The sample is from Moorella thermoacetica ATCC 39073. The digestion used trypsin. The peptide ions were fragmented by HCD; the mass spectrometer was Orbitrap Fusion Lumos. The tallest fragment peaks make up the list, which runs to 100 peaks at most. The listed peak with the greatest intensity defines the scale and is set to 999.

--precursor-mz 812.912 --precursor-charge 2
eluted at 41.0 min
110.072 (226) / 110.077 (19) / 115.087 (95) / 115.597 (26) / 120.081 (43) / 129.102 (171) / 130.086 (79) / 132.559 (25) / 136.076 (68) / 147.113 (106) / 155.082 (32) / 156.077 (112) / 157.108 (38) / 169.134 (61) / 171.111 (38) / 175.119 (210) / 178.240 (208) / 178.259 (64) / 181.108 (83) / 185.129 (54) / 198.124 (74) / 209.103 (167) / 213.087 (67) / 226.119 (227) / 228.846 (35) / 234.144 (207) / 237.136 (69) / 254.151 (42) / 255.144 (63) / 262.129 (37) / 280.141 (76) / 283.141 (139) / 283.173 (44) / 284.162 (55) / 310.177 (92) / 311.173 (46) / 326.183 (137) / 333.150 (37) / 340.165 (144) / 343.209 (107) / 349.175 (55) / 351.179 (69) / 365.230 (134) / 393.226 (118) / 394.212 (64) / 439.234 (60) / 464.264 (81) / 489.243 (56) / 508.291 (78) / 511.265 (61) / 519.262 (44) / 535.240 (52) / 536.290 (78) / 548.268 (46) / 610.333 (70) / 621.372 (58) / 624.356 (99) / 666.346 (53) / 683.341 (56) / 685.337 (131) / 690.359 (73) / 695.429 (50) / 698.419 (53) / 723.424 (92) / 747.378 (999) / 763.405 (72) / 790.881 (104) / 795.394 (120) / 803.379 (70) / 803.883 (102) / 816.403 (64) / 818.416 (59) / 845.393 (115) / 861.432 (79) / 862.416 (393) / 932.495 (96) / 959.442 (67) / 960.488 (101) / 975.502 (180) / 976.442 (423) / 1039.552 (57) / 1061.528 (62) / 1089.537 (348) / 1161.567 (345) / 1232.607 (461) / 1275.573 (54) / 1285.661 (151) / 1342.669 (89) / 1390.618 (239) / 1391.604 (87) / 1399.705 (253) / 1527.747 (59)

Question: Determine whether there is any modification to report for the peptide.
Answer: Yes. On the peptide: carbamidomethylation on C14.

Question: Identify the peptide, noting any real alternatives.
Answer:
1. IAAHAADLANGLTC(cam)AR (90%)

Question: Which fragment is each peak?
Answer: y1 175.119, y8 862.416, y9 975.502, y11 1161.567, y12 1232.607, y13^2 685.337, b2 185.129, b4 393.226, b5 464.264, b8 763.405, b13^2 610.333, y1-H2O 157.108, y8-NH3 845.393, y15-H2O^2 747.378, a4 365.230, internal AAH 280.141, internal AAHA 351.179, imm. H 110.072

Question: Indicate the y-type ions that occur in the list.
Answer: y1, y8, y9, y11, y12 and y13.

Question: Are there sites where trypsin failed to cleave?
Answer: None.

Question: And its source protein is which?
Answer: 5-hydroxybenzimidazole synthase BzaA (bzaA, Q2RHR4), residues 351 to 366; the same sequence is also encoded elsewhere (other genes: 1).

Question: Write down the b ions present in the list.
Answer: b2, b4, b5, b8 and b13.